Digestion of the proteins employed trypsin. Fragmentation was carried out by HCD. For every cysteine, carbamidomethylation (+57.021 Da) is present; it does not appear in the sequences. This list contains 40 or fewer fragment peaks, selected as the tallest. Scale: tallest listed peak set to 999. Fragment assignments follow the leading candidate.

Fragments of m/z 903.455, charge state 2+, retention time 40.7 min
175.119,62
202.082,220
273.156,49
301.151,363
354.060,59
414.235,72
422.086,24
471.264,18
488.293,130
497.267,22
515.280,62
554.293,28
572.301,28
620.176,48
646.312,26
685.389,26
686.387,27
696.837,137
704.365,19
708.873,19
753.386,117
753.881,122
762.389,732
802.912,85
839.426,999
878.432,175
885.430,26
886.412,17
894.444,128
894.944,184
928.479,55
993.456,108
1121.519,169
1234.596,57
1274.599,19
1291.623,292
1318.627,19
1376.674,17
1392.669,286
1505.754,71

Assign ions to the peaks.
y4: 488.29
y6: 704.37
y8: 878.43
y9: 993.46
y10: 1121.52
y11: 1234.60
y12: 1291.62
y12++: 646.31
y13: 1392.67
y13++: 696.84
y14: 1505.75
y14++: 753.39
y15++: 802.91
b2: 202.08
b3: 301.15
b4: 414.24
b5: 515.28
b6: 572.30
b7: 685.39
b9: 928.48
b13: 1318.63
y4-NH3: 471.26
y12-NH3: 1274.60
b5-H2O: 497.27
b6-H2O: 554.29
a3: 273.16
parent-H2O++: 894.44
parent-NH3++: 894.94

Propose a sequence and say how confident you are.
SNVLTGLQDSSTDNRAK
ID confidence: secure
Not ruled out: none in contention

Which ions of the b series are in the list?
b2, b3, b4, b5, b6, b7, b9 and b13.

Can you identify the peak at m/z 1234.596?
At m/z 1234.596 the ion is y11, which denotes the last 11 residues (LQDSSTDNRAK), charge 1+.

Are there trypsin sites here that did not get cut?
missed=1; after R15.